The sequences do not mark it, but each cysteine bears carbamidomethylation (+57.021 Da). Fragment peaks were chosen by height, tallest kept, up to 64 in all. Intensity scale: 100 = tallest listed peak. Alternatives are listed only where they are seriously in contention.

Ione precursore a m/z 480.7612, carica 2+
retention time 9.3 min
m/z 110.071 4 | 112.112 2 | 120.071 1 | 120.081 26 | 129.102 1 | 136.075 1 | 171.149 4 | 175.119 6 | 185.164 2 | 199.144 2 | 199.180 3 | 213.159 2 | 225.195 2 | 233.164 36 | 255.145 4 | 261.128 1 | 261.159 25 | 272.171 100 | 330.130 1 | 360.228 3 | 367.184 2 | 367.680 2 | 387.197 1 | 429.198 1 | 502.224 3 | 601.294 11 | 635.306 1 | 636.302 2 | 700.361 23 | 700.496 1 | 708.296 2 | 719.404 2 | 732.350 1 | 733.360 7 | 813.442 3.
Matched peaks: 175.119 is y1 +R; 272.171 is y2 +P; 387.197 is y3 +D; 502.224 is y4 +D; 601.294 is y5 +V; 700.361 is y6 +V; 813.442 is y7 +L; 261.159 is b2 +FL; 360.228 is b3 +V; 255.145 is y2-17; 233.164 is a2; 171.149 is int(VV-28); 185.164 is int(LV-28); 199.144 is int(VV); 213.159 is int(LV); 330.130 is int(VDD); 429.198 is int(VVDD); 120.081 is Imm-F
Leading candidate: FLVVDDPR
Probability correct: 99%
PTMs: none
Monoisotopic mass: 959.5076 Da
Precursor error: +0.2 ppm
Explained intensity: 87%
Bonds covered: 7 of 7
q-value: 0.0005
Precursor neutral mass: 959.508 Da
Order not fixed by the main ion series: none

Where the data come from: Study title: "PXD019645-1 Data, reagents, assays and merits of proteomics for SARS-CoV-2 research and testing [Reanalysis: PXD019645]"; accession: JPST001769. Enzyme used for proteolysis: trypsin. Recorded on Orbitrap Fusion Lumos.